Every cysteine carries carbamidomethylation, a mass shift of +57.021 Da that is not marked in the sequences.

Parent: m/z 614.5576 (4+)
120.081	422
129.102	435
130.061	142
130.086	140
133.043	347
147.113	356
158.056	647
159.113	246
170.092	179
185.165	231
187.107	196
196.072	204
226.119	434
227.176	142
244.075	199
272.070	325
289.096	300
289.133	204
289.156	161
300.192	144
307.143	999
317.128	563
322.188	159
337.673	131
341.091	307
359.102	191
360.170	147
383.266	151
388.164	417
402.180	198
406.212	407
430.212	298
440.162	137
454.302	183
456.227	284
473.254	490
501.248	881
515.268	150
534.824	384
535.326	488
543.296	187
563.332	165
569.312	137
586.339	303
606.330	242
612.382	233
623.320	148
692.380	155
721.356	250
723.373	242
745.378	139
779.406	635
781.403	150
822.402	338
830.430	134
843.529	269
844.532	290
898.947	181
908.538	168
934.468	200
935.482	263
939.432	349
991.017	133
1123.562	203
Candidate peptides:
* [Carbamyl]-NMSVIAHVDHGKSTLTDSLVCK (highly likely)
Modified residues: carbamylation on the N-terminus
Bond coverage: 15 of 21
Source protein: Elongation factor 2 (EEF2, P13639)
Location: 21-42
Organism: Homo sapiens
Observed mass: 2454.201 Da
Ion assignments: 129.102: y1-H2O, 130.061: a1, 130.086: y1-NH3, 133.043: imm(C(cam)), 147.113: y1, 158.056: b1, 272.070: b2-NH3, 289.096: b2, 289.133: y2-H2O, 300.192: int. SVI, 307.143: y2, 322.188: int. IAH, 359.102: b3-NH3, 406.212: y3, 606.330: y5, 623.320: y17+++, 721.356: y6, 723.373: y13++, 822.402: y7, 830.430: y15++, 898.947: y16++, 934.468: y17++, 935.482: y8, 991.017: y18++, 1123.562: y10

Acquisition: Sample species: Homo sapiens. Cleavage enzyme: trypsin. Fragmentation method: HCD.